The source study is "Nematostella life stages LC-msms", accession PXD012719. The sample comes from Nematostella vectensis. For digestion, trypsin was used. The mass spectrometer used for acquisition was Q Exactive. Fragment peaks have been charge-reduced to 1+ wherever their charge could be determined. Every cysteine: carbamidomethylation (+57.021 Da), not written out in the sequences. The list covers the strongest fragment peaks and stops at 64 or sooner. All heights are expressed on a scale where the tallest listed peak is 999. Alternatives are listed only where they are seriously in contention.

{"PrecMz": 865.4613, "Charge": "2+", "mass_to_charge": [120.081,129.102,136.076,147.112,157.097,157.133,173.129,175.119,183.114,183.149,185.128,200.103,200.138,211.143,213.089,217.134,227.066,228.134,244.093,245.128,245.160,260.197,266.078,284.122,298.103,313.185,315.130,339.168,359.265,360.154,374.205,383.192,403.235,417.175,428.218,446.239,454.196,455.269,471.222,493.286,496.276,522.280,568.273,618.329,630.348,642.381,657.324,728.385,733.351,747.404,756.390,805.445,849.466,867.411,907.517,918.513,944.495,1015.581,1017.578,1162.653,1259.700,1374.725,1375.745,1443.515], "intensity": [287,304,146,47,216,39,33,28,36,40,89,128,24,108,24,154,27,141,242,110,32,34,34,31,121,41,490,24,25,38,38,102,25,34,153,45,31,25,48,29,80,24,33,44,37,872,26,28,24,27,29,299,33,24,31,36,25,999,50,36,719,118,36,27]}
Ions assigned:
120.081  immonium F
129.102  a1
136.076  immonium Y
147.112  y1
157.097  b1
183.149  int PL-CO
200.103  int AQ
200.138  a2
211.143  int PL
213.089  int DP
217.134  int PF-CO
228.134  b2
244.093  int QD
245.128  int PF
260.197  y2
284.122  int PGE
315.130  int AQD
339.168  b3-NH3
359.265  y3
360.154  int DPF
374.205  int PLY
383.192  int PGEV
454.196  b4-NH3
471.222  b4
496.276  int PGEVL
568.273  b5
618.329  int PFPLY
630.348  y11²⁺
642.381  y6
657.324  int PLYPGE
805.445  y7
1015.581  y9
1162.653  y10
1259.700  y11
1374.725  y12
Ranked matches:
  (carb)-LAQDPFPLYPGEVLK, fairly confident, 85%
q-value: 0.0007 | Precursor neutral mass: 1728.908 Da | Residues whose order the peaks leave open: P7-L8, P10-E12